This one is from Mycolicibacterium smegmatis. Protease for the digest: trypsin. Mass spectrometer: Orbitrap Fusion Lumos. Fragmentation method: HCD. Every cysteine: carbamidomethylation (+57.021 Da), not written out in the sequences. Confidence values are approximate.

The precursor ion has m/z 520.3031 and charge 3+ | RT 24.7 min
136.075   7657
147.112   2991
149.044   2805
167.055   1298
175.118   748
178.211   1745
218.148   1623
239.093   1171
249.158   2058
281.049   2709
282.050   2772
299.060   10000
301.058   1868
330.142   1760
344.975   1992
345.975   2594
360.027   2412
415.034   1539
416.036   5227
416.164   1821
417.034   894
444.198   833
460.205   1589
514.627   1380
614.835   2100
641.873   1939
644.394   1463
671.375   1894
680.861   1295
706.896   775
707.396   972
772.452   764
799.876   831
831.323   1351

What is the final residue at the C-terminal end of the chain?
That is lysine (K).

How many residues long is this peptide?
13 residues.

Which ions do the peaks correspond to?
ion	m/z
y1	147.11
y2	218.15
y6	644.39
y7	772.45
y11^2	641.87
b10^2	614.84
b11^2	671.38
b12^2	706.90
a2	249.16
precursor-NH3^3	514.63
Imm-Y	136.08
b12^2 13C	707.40

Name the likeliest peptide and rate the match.
YLRKPEQLAELAK
Probability correct: 0.99
Lower-ranked matches: none found

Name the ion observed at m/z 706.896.
mz=706.896; ion=b12^2; description=the first 12 residues (YLRKPEQLAELA), charge 2+

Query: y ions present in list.
y1, y2, y6, y7 and y11.

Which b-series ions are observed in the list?
b10, b11 and b12.

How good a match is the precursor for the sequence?
Error in ppm: -0.3 (calculated m/z 520.3032).